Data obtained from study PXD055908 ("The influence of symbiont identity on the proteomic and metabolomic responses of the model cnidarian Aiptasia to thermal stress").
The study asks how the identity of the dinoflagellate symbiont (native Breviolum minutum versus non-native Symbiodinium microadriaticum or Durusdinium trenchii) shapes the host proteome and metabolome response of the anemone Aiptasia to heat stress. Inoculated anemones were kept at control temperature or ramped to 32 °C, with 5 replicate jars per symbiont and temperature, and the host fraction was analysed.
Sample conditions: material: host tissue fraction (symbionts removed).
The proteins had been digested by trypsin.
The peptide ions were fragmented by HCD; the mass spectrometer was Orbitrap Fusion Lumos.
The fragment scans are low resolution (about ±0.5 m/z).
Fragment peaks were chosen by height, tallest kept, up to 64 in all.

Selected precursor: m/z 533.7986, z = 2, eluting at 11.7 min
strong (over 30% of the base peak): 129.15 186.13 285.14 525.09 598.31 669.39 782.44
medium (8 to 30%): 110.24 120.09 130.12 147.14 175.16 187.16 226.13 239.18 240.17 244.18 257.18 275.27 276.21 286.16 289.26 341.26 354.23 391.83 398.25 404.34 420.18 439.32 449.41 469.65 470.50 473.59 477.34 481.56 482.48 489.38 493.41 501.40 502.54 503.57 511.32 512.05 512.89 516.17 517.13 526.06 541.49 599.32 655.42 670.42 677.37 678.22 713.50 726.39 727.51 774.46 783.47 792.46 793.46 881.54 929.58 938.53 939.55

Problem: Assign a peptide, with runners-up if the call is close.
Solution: KKPDPPEQK
Reliability: 0.99

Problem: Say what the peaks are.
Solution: 129.15 -> y1-18, 525.09 -> precursor-18^2, 598.31 -> y5, 147.14 -> y1, 713.50 -> y6, 938.53 -> y8, 275.27 -> y2, 354.23 -> b3, 239.18 -> b2-18, 599.32 -> y5 isotope, 792.46 -> b7, 774.46 -> b7-18, 404.34 -> y3, 257.18 -> b2, 501.40 -> y4